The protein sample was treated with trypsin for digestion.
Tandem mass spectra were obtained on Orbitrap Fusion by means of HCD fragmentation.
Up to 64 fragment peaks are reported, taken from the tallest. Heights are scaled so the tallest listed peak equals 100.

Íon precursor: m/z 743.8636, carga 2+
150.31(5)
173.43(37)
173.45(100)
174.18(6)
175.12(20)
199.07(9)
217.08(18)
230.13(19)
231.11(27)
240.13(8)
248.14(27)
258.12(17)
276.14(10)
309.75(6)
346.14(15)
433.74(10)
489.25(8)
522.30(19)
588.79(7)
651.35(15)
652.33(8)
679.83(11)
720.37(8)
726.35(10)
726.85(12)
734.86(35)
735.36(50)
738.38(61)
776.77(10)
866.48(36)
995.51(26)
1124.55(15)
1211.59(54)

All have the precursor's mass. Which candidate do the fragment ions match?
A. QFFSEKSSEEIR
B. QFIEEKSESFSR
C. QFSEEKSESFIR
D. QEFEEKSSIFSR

C; QFSEEKSESFIR.

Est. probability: 0.99
Fragment annotation:
y6: 738.38
y10: 1211.59
prec-NH3++: 735.36
y7: 866.48
prec-H2O++: 734.86
a2: 248.14
y8: 995.51
y1: 175.12
y4: 522.30
int SE: 217.08
b2-H2O: 258.12
y9: 1124.55
b3-NH3: 346.14
y5: 651.35
y11++: 679.83
y7++: 433.74
b2: 276.14
int SE-H2O: 199.07
y8-H2O++: 489.25
y6-H2O: 720.37